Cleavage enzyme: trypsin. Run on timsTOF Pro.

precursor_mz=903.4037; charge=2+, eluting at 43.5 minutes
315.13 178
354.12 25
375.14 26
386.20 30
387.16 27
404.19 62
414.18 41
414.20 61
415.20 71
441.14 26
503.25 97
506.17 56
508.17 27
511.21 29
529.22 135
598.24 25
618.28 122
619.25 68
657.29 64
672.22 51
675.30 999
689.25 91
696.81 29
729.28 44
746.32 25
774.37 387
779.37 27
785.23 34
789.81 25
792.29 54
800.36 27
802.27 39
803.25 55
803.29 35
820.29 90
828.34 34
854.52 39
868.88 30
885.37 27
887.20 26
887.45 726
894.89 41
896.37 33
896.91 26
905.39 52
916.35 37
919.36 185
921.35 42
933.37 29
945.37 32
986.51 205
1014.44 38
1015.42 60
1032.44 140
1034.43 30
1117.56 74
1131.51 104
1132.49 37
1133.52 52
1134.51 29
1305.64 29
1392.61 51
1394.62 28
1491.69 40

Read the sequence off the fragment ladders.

The neutral mass of the precursor (m/z 903.4037, 2+) is 1804.793 Da.

y series read C-terminus first; origin at water plus a proton (19.018):
y ion 404.19: +385.17 = a stretch that the mass alone does not identify
y ion 503.25: +99.06 = V
y ion 618.28: +115.03 = D
y ion 675.30: +57.02 = G
y ion 774.37: +99.07 = V
y ion 887.45: +113.08 = L/I
y ion 986.51: +99.06 = V
y ion 1117.56: +131.05 = M
y ion 1392.61: +275.05 = a gap (could be C(+57.02) + D, in either order)
y ion 1491.69: +99.08 = V
Whole peptide (MH+) minus the last y ion: 314.11 = a stretch that the mass alone does not identify

b series, read from the N-terminus, beginning at a proton (1.007):
b ion 315.13: +314.12 = a gap (could be Q + W, in either order)
b ion 414.20: +99.07 = V
b ion 529.22: +115.02 = D
b ion 689.25: +160.03 = C(+57.02)
b ion 820.29: +131.04 = M
b ion 919.36: +99.07 = V
b ion 1032.44: +113.08 = L/I
b ion 1131.51: +99.07 = V

What the steps support is {314.12}VDC(+57.02)MVLVGDV{385.17}; they leave the rest open. Leu and Ile weigh the same, so both are written L.

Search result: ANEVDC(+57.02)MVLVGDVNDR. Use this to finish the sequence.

ANE weighs 314.123, for the gap of 314.12.
NDR weighs 385.171, for the gap of 385.17.
Total: 1804.808 Da calculated, 1804.793 Da from the precursor.

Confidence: very strong
Identified fragments: 315.13: b3; 386.20: a4; 387.16: y3-NH3; 404.19: y3; 414.20: b4; 503.25: y4; 506.17: VDC(+57.02)M internal; 511.21: b5-H2O; 529.22: b5; 618.28: y5; 657.29: y6-H2O; 672.22: b6-NH3; 675.30: y6; 689.25: b6; 696.81: y12²⁺; 774.37: y7; 792.29: a7; 802.27: b7-H2O; 803.25: b7-NH3; 820.29: b7; 887.45: y8; 894.89: p-NH3²⁺; 919.36: b8; 986.51: y9; 1014.44: b9-H2O; 1015.42: b9-NH3; 1032.44: b9; 1117.56: y10; 1131.51: b10; 1392.61: y12; 1491.69: y13